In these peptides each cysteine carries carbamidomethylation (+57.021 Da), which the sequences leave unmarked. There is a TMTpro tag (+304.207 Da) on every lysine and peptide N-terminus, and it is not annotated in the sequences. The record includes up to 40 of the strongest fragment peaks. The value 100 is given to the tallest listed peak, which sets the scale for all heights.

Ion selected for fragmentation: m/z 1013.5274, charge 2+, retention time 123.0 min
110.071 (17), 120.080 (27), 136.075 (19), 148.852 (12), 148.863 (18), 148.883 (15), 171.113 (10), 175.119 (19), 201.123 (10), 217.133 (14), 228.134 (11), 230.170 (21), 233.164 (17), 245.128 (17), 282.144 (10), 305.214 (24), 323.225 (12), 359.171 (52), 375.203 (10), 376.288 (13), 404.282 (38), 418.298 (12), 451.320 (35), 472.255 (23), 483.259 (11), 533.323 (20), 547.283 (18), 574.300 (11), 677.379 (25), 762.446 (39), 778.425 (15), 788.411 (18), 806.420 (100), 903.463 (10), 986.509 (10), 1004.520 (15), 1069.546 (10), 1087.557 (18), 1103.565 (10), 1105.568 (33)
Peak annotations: immonium F at 120.080 | whole tag at 305.214 | int PFN at 359.171 | int FNL at 375.203 | a1+ at 376.288 | b1+ at 404.282 | int PFNL at 472.255 | b2+ at 533.323 | b4+ at 677.379 | a5+ at 778.425 | b5-H2O+ at 788.411 | b5+ at 806.420 | b7-H2O+ at 986.509 | b7+ at 1004.520 | b8-H2O+ at 1087.557 | b8+ at 1105.568
Possible peptides:
1. VEGSEPTTPFNLFIGN, 0.90
Calculated mass: 2025.0380 Da | Precursor mass error: +1.1 ppm | Matched intensity: 54% | Backbone bonds with an ion: 6 of 15 | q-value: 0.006 | From protein: Nucleolin (Ncl, P09405) | Location: 300-315 | Organism: Mus musculus | Specificity: one end was not made by the enzyme | Residues whose order the peaks leave open: G3-S4, P6-T7, P9-N16

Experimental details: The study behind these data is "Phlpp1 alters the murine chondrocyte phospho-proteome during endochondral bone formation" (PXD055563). The biological source of the sample is Mus musculus. Conditions of this sample: material: chondrocytes; extract: total protein (unenriched); fraction: 06. Digestion was done with trypsin. Which instrument? Orbitrap Fusion Lumos.